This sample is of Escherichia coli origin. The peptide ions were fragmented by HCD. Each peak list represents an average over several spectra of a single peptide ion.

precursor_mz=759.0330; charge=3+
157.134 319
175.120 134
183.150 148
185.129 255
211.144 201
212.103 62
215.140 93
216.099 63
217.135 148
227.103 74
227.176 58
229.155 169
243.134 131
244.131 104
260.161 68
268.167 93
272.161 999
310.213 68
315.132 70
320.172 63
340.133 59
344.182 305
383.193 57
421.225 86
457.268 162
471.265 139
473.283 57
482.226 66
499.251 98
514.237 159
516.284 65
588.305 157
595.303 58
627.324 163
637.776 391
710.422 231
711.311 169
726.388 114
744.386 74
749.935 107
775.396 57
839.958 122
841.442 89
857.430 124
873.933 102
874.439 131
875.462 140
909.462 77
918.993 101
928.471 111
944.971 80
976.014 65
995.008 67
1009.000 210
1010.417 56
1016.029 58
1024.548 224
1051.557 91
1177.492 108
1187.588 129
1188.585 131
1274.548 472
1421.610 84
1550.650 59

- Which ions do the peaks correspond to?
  {"175.120": "y_1", "514.237": "y_4", "627.324": "y_5", "726.388": "y_6", "857.430": "y_7", "928.471": "y_8", "1274.548": "y_11", "637.776": "y_11 2+", "1421.610": "y_12", "711.311": "y_12 2+", "1550.650": "y_13", "185.129": "b_2", "499.251": "b_5", "1187.588": "b_11", "482.226": "b_5-NH3", "595.303": "b_6-NH3", "157.134": "a_2", "315.132": "internal ENA", "1188.585": "b_11 13C"}

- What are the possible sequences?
  * ALENALLEFP(+31.99)GC(+57.02)AMVISHDR: 99%

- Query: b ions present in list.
  b2, b5 and b11.